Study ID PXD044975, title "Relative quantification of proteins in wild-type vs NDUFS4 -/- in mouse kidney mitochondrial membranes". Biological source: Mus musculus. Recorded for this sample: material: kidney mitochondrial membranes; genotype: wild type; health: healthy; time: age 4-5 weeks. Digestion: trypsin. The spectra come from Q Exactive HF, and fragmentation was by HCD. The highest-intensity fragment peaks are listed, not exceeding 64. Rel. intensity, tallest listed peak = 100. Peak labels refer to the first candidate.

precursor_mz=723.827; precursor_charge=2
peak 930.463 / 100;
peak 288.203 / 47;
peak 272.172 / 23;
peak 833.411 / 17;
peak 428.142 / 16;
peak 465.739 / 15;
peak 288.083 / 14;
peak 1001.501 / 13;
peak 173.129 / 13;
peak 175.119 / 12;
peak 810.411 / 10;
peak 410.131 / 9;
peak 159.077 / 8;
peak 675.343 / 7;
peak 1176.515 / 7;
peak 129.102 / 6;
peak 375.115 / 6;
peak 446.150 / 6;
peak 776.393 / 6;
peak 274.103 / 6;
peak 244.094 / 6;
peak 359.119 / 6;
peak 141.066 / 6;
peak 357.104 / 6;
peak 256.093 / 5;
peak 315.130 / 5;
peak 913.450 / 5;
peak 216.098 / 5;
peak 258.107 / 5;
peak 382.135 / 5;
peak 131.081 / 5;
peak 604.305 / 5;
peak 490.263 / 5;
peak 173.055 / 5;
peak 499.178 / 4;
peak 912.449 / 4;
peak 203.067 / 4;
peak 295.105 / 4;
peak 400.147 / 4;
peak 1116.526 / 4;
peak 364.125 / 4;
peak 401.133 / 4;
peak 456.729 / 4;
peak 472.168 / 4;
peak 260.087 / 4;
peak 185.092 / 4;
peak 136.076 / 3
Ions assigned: 175.119 y1+ +R | 288.203 y2+ +L | 490.263 y4+ +SD | 604.305 y5+ +N | 675.343 y6+ +A | 776.393 y7+ +T | 833.411 y8+ +G | 930.463 y9+ +P | 465.739 y9++ | 1001.501 y10+ +A | 1116.526 y11+ +D | 159.077 b2+ +AS | 274.103 b3+ +D | 446.150 b5+ +GD | 912.449 y9-H2O+ | 456.729 y9-H2O++ | 141.066 b2-H2O+ | 256.093 b3-H2O+ | 428.142 b5-H2O+ | 499.178 b6-H2O+ | 131.081 a2+ | 173.055 int DG | 203.067 int SD | 244.094 int GDA | 260.087 int SDG | 288.083 int DGD | 359.119 int DGDA | 375.115 int SDGD | 913.450 y9-H2O+ 13C
Putative peptide: ASDGDAPGTANSDLR (prob. 99%)
Modified residues: none
Formula: C56H91N19O26
Theoretical neutral mass: 1445.6383 Da
Bond coverage: 12 of 14
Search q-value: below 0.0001
Source protein: Cadherin-16 (Cdh16, O88338)
Protein positions: 152-166
Measured neutral mass: 1445.639 Da